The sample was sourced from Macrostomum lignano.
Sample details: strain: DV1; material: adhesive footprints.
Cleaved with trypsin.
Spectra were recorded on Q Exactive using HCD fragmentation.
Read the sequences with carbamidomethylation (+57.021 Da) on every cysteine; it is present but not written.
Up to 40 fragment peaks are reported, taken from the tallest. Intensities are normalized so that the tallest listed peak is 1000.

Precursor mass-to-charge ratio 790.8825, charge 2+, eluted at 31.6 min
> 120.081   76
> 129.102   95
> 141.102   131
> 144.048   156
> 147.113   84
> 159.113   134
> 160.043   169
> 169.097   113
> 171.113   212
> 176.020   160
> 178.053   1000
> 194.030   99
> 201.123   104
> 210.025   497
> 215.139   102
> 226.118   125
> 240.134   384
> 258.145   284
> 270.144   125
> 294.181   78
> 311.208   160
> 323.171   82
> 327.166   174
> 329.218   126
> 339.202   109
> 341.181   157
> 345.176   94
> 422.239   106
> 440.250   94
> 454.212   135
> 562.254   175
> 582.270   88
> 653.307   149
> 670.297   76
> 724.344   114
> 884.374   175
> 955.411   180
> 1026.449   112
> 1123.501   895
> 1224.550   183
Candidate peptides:
1. LGSVTPAACAAQCFK (firm)
Chemical formula: C67H109N19O21S2 | Monoisotopic mass: 1579.7487 Da | Mass error: +1.1 ppm | Matched intensity: 58% | Bonds covered: 13 of 14 | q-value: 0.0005 | Observed mass: 1579.750 Da | Residues the ladder does not order: L1-G2
Peaks accounted for: y1 = 147.113, y2 = 294.181, y3 = 454.212, y4 = 582.270, y5 = 653.307, y6 = 724.344, y7 = 884.374, y8 = 955.411, y9 = 1026.449, y10 = 1123.501, y10^2+ = 562.254, y11 = 1224.550, b2 = 171.113, b3 = 258.145, y1-H2O = 129.102, b3-H2O = 240.134, b4-H2O = 339.202, b5-H2O = 440.250, int(PA-CO) = 141.102, int(PA) = 169.097, int(VT) = 201.123, int(TPA) = 270.144, int(TPAA) = 341.181, int(GSVT) = 345.176, F immonium = 120.081